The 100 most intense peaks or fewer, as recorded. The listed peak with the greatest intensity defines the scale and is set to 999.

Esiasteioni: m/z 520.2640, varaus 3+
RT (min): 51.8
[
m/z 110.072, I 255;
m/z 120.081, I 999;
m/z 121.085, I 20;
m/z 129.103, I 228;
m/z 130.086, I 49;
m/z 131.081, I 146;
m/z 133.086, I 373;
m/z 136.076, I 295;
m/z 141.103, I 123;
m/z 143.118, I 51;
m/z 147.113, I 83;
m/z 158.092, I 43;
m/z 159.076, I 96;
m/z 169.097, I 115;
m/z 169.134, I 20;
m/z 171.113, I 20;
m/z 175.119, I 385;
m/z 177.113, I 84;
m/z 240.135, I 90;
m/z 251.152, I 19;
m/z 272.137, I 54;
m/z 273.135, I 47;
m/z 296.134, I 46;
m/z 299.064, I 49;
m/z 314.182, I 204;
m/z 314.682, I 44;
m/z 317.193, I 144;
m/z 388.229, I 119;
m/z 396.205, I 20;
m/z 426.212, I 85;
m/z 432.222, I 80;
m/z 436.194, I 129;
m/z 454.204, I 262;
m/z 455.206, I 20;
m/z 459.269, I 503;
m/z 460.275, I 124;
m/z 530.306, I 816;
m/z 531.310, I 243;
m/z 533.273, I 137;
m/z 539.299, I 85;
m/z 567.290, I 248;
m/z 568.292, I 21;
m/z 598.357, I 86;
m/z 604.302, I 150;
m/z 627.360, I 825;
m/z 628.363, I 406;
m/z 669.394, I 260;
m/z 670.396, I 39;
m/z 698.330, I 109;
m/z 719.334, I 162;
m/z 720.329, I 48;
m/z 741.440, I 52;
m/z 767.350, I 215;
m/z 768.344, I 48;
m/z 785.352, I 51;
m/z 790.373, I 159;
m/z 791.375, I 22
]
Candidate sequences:
1. SAASHIMSFPAAVNR, very strong, 99%
Error: -1.3 ppm
Backbone bonds with an ion: 9 of 14
Neutral mass: 1557.770 Da
Assigned peaks: 110.072: imm. H | 120.081: imm. F | 121.085: imm. F+i | 131.081: a2 | 141.103: PA-CO internal | 143.118: AV-CO internal | 158.092: y1-NH3 | 159.076: b2 | 169.097: PA internal | 171.113: AV internal | 175.119: y1 | 240.135: PAA internal | 251.152: HI internal | 272.137: y2-NH3 | 296.134: ASH internal | 314.182: y6^2 | 314.682: y6^2+i | 388.229: y3 | 426.212: a5 | 436.194: b5-H2O | 454.204: b5 | 455.206: b5+i | 459.269: y4 | 460.275: y4+i | 530.306: y5 | 531.310: y5+i | 567.290: b6 | 568.292: b6+i | 627.360: y6 | 628.363: y6+i | 698.330: b7 | 767.350: b8-H2O
Another precursor seems to contribute: KADIGIAVADATDAAR [z=3] - 317.193: y3 | 432.222: y4 | 598.357: b6 | 604.302: y6 | 669.394: b7 | 719.334: y7 | 790.373: y8

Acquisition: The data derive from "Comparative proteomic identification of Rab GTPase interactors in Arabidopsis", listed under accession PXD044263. organism=Arabidopsis thaliana. Sample conditions: strain: Col-0; material: roots; treatment: naphthyl acetic acid; dose: 5 µM; time: 3 days after treatment (17 days growth); medium: 0.3x Murashige and Skoog, 1% sucrose, liquid; extract: anti-GFP co-immunoprecipitation of crosslinked microsomes. Protease used: trypsin. The instrument used was Q Exactive.